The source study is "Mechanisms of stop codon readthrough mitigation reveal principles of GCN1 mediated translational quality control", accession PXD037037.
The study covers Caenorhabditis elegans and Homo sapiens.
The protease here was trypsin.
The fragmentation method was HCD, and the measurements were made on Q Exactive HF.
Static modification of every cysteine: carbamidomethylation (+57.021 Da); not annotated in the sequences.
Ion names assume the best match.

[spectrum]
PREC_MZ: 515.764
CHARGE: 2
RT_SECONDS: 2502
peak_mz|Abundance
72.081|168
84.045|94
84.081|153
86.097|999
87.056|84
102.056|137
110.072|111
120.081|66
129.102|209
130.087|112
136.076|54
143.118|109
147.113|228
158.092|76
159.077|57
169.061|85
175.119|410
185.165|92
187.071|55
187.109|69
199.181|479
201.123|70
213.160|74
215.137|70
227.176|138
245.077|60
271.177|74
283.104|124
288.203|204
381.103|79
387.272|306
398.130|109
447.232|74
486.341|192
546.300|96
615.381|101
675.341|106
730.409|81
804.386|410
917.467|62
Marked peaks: imm(V) (72.08), imm(E-18) (84.05), imm(L/I) (86.10), imm(N) (87.06), a1 (102.06), y1-17 (158.09), a2 (159.08), b2-18 (169.06), y1 (175.12), VI-28 internal (185.17), b2 (187.07), VI internal (213.16), DE internal (245.08), y2-17 (271.18), b3-18 (283.10), y2 (288.20), y3 (387.27), b4-18 (398.13), y4 (486.34), y5 (615.38), y6 (730.41)
Leading candidate: EGNDEVVIR
Estimated confidence: almost certain, 99%
Chemical formula: C42H71N13O17
Share of listed intensity explained: 57%
Cleavages seen: 7 of 8
Species: Caenorhabditis elegans
Order not shown by the fragments: E1-G2
Further peaks fit a co-eluting peptide: IIEEVNTGR (2+), giving b2 (227.18), y4 (447.23), y5 (546.30), y6 (675.34), y7 (804.39), y8 (917.47)